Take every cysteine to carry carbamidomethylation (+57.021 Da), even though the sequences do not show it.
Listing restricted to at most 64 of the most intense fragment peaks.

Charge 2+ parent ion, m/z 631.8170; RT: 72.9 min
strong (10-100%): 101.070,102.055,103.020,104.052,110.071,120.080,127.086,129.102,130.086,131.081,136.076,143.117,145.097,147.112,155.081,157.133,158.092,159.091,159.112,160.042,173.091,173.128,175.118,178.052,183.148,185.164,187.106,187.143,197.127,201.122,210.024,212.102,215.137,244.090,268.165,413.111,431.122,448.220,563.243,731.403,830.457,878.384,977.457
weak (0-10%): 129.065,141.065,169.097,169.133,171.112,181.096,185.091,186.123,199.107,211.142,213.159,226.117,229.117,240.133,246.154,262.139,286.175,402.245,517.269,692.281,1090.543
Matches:
1) ATIVSVEDWDK: 0.99
Formula: C56H87N13O20
Calculated mass: 1261.6190 Da
Share of listed intensity explained: 37%
Backbone bonds with an ion: 8 of 10
Organism: Mus musculus
Stretches of unproven order: A1-T2, S5-V6
Marked peaks: y1 147.11; y2 262.14; y3 448.22; y4 563.24; y5 692.28; y7 878.38; y8 977.46; y9 1090.54; b2 173.09; b3 286.18; y1-H2O 129.10; y1-NH3 130.09; b2-H2O 155.08; b3-H2O 268.17; a2 145.10; imm. E 102.06; imm. W 159.09

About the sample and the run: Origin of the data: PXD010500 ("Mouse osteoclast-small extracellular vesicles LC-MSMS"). Derived from Mus musculus. Proteomic profiling of small extracellular vesicles secreted by maturing osteoclasts differentiated from the mouse RAW264.7 cell line with RANKL and M-CSF. A single run of the vesicle fraction was analyzed to catalogue vesicle proteins. Experimental condition: strain: RAW264.7; material: small extracellular vesicles from maturing osteoclasts; treatment: RANKL 100 ng/mL and M-CSF 10 ng/mL; medium: alpha-MEM with 10% FBS; extract: 100,000 g pellet, tryptic digest. The proteins had been digested by trypsin. The spectra were recorded on Q Exactive.